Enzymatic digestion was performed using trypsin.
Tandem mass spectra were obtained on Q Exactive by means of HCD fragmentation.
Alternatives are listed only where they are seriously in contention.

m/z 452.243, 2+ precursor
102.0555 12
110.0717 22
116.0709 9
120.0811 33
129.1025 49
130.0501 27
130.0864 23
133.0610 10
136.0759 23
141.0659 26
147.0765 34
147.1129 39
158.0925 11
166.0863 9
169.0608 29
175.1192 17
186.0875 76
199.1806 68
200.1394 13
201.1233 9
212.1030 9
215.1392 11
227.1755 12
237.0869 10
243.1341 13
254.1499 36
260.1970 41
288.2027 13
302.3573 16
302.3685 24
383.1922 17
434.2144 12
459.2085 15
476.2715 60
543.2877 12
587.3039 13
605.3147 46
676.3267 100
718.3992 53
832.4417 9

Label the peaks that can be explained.
102.0555: immonium E, 129.1025: y1-H2O, 130.0864: y1-NH3, 147.1129: y1, 158.0925: a2, 169.0608: b2-NH3, 186.0875: b2, 260.1970: y2, 459.2085: internal LESE, 476.2715: y4, 587.3039: y5-H2O, 605.3147: y5, 718.3992: y6, 832.4417: y7

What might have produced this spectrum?
ANLESEIK (prob. 0.99)

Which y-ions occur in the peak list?
y1, y2, y4, y5, y6 and y7.

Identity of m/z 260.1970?
Ion: y2. m/z: 260.1970. Corresponds to the last 2 residues (IK), charge 1+.

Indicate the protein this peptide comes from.
Outer membrane efflux protein (oprM_1, A0A378K8S4), residues 451 to 458 (shared; other genes: 2).

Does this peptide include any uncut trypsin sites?
Missed sites: 0.